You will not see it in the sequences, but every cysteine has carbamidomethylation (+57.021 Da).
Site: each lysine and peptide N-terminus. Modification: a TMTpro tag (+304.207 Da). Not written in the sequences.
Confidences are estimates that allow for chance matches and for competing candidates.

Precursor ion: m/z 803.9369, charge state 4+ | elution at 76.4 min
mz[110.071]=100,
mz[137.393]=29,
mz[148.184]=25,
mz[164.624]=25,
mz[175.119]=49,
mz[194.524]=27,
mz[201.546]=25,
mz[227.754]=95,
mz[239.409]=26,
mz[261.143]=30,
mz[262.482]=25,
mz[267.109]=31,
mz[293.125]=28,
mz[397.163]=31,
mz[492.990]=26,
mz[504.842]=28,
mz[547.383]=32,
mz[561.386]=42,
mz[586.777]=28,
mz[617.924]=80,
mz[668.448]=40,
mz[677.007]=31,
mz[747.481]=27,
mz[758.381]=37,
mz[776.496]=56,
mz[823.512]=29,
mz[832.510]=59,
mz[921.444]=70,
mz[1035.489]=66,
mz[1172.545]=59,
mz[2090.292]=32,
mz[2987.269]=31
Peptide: KITGIITTGSTMVEHNYYVSAYR (fairly confident)
Mods: only the fixed ones; Theoretical neutral mass: 3211.7197 Da; Mass error: -0.4 ppm; Intensity explained: 54%; Cleavages seen: 10 of 22; Neutral mass: 3211.718 Da; Residues the ladder does not order: K1-G4, T8-G9, S10-E14, Y18-Y22
Ions assigned: immonium H at 110.071, y1 at 175.119, internal-EH at 267.109, b4^2 at 504.842, b5^2 at 561.386, y9^2 at 586.777, b6^2 at 617.924, b7^2 at 668.448, b9^2 at 747.481, y6 at 758.381, b11-H2O^2 at 832.510, y7 at 921.444, y8 at 1035.489, y9 at 1172.545

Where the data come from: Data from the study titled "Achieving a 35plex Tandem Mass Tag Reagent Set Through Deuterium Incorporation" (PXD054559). In terms of species, the sample is from Homo sapiens. Sample details: material: cells. Digest: trypsin. Which fragmentation method? HCD.